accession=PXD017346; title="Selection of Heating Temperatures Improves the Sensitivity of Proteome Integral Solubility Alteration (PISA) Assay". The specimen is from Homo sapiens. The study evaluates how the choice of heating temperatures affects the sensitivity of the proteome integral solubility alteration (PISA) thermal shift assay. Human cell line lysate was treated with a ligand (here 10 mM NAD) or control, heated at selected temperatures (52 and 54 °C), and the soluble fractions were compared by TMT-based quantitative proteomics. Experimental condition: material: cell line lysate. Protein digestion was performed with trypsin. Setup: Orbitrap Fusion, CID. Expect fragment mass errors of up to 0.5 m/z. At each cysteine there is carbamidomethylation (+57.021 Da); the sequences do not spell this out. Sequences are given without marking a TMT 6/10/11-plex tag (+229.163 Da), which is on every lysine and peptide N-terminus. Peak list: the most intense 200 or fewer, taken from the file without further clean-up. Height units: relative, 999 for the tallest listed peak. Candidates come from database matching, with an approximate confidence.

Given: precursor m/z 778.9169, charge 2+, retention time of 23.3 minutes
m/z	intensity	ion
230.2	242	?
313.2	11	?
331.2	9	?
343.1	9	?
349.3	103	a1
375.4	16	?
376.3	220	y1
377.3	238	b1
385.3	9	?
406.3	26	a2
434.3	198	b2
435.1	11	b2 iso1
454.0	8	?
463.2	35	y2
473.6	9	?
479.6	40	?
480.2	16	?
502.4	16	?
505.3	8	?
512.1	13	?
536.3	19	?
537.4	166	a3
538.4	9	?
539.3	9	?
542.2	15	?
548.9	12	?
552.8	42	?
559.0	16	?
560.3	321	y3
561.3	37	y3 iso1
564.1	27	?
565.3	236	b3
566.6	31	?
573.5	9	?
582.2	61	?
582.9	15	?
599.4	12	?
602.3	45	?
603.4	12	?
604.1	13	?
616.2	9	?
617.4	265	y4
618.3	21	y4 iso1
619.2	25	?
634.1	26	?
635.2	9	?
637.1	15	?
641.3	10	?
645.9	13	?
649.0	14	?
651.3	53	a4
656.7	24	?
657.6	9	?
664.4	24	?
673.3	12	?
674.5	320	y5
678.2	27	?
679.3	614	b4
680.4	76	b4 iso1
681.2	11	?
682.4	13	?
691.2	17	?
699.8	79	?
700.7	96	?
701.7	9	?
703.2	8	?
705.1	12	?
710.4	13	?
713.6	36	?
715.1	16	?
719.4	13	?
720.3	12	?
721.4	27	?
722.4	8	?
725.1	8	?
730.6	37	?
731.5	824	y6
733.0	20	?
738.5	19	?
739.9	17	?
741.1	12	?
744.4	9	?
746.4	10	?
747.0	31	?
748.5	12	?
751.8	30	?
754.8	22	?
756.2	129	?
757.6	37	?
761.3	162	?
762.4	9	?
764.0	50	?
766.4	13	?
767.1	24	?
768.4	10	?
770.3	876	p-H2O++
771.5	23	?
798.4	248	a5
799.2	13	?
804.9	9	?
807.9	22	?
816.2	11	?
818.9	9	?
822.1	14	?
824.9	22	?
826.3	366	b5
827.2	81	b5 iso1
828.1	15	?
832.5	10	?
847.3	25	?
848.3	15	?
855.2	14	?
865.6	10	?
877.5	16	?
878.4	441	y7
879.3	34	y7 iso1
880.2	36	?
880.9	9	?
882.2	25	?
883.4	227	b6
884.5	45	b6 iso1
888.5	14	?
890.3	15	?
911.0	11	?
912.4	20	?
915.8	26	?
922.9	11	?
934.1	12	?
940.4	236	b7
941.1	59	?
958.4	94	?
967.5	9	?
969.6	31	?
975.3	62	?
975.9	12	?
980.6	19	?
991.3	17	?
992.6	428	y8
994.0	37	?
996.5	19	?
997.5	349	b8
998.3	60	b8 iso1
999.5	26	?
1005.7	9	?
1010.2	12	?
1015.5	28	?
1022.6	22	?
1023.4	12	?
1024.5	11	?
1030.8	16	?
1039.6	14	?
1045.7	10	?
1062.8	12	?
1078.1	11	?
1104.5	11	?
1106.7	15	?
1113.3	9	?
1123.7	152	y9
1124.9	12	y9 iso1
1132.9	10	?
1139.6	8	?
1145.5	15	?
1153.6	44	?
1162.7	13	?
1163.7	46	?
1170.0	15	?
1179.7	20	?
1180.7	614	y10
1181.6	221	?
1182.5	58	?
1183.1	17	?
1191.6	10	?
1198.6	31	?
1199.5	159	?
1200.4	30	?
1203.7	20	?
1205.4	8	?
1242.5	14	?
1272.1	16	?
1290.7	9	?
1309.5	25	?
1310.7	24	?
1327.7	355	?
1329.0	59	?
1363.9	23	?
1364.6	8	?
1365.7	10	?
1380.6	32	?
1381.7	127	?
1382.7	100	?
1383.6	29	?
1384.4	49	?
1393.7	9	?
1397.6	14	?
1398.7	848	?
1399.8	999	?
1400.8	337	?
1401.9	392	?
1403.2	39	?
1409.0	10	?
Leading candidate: FGMNFGGGPSK [99%]
Elemental formula: C65[13C]8H111N15[15N]2O18S; Matched intensity: 52%; Bonds covered: 10 of 10; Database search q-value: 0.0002; Taxon: Homo sapiens; Measured neutral mass: 1555.819 Da; Order not shown by the fragments: none